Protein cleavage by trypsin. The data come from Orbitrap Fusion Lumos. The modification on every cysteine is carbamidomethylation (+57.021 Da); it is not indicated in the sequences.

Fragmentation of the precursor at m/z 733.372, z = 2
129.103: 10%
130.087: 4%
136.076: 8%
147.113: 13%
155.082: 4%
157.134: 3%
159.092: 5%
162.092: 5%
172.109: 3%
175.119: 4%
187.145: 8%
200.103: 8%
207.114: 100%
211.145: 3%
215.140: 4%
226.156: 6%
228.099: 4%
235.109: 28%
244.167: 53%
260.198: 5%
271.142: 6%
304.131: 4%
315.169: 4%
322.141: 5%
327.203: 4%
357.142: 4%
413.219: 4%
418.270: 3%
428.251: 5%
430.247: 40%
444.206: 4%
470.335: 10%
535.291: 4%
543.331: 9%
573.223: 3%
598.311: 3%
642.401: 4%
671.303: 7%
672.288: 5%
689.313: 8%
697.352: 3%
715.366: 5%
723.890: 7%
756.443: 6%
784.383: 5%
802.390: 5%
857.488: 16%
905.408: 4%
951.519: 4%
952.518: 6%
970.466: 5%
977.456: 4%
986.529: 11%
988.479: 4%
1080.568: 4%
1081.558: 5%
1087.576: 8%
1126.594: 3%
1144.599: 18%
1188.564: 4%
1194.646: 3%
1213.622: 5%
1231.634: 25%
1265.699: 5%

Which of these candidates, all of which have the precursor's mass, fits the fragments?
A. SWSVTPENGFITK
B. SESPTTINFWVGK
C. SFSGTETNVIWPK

It's C: SFSGTETNVIWPK. Match counts for b and y ions: 1 for A, 2 for B and 13 for C.

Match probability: 0.99
Assigned peaks: y1-18 (129.103), y1-17 (130.087), y1 (147.113), immonium W (159.092), a2 (207.114), y2-18 (226.156), b2 (235.109), y2 (244.167), b3-18 (304.131), int. TNV (315.169), b3 (322.141), int. NVI (327.203), y3-17 (413.219), int. TNVI (428.251), y3 (430.247), y9-18^2 (535.291), y4 (543.331), y5 (642.401), y6 (756.443), y7 (857.488), b9-18 (905.408), y8 (986.529), y9 (1087.576), y10-18 (1126.594), y10 (1144.599), y11-18 (1213.622), y11 (1231.634)